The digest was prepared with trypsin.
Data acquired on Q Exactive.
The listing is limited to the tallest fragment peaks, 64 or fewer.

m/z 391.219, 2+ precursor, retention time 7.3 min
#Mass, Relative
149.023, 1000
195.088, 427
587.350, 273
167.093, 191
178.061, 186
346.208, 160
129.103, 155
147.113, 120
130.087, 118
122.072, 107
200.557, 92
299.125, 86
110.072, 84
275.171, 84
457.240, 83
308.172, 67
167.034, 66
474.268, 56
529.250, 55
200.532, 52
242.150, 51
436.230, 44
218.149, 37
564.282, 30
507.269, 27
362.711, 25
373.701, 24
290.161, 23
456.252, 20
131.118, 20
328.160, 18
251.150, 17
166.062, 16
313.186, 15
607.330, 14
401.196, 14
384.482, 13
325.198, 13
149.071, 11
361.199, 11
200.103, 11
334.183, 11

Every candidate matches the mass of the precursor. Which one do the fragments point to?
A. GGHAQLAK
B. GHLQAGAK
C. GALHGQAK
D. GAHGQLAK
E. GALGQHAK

Selected: B, GHLQAGAK. The counts of b and y ions that match are 4 for A, 12 for B, 7 for C, 4 for D and 5 for E.

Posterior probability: 99%
Assigned peaks: 110.07 = immonium H, 129.10 = y1-H2O, 130.09 = y1-NH3, 147.11 = y1, 167.09 = a2, 195.09 = b2, 200.10 = QA internal, 218.15 = y2, 242.15 = LQ internal, 251.15 = HL internal, 275.17 = y3, 290.16 = b3-H2O, 308.17 = b3, 313.19 = LQA internal, 328.16 = QAGA internal, 346.21 = y4, 362.71 = y7++, 436.23 = b4, 457.24 = y5-NH3, 474.27 = y5, 507.27 = b5, 564.28 = b6, 587.35 = y6